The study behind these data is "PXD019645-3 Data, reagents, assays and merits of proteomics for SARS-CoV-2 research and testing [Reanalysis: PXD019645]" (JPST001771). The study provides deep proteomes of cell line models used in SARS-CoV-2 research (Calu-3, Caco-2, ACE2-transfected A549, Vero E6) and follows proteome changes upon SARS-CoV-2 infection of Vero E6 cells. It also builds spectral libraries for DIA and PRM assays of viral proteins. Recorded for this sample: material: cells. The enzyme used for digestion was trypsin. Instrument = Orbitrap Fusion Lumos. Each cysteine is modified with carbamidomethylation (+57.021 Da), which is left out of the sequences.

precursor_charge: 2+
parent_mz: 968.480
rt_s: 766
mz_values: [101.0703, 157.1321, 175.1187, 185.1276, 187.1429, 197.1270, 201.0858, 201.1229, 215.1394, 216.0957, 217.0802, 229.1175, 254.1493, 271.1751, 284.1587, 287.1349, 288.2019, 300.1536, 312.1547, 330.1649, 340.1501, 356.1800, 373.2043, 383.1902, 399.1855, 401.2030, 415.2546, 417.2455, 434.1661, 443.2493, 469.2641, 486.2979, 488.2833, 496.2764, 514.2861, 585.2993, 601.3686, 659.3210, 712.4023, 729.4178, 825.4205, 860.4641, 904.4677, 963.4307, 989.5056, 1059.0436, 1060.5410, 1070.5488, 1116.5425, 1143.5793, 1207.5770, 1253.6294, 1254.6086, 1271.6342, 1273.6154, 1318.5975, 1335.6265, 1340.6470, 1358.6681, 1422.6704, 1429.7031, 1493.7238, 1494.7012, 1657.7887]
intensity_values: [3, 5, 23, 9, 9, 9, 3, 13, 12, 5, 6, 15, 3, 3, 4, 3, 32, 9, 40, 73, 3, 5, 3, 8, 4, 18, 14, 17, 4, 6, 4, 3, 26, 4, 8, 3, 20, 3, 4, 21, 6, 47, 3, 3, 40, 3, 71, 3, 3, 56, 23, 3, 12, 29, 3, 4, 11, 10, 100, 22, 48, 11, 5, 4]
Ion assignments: 101.0703 imm. Q, 157.1321 int. LA-CO, 175.1187 y1, 185.1276 int. LA, 187.1429 a2, 197.1270 b2-H2O, 201.0858 int. AE, 201.1229 int. DL-CO, 215.1394 b2, 216.0957 int. SQ, 217.0802 int. TD, 229.1175 int. DL, 271.1751 y2-NH3, 287.1349 int. ASQ, 288.2019 y2, 300.1536 int. DLA, 312.1547 b3-H2O, 330.1649 b3, 401.2030 int. TDLA, 415.2546 a4, 417.2455 y3, 434.1661 int. ASQM(+15.99), 443.2493 b4, 488.2833 y4, 496.2764 b5-H2O, 514.2861 b5, 601.3686 y5, 659.3210 y11-H2O^2, 712.4023 y6-NH3, 729.4178 y6, 860.4641 y7, 989.5056 y8, 1060.5410 y9, 1143.5793 y10-CH4SO, 1207.5770 y10, 1271.6342 y11-CH4SO, 1318.5975 y11-NH3, 1335.6265 y11, 1358.6681 y12-CH4SO, 1422.6704 y12, 1429.7031 y13-CH4SO
Leading candidate: LTDLASQM(+15.99)AEMQLAELR (prob. 0.99)
Modified residues: oxidation on M8; Formula: C80H138N22O29S2; Theoretical neutral mass: 1934.9441 Da; Cleavages seen: 15 of 16; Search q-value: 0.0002; Order not shown by the fragments: L1-T2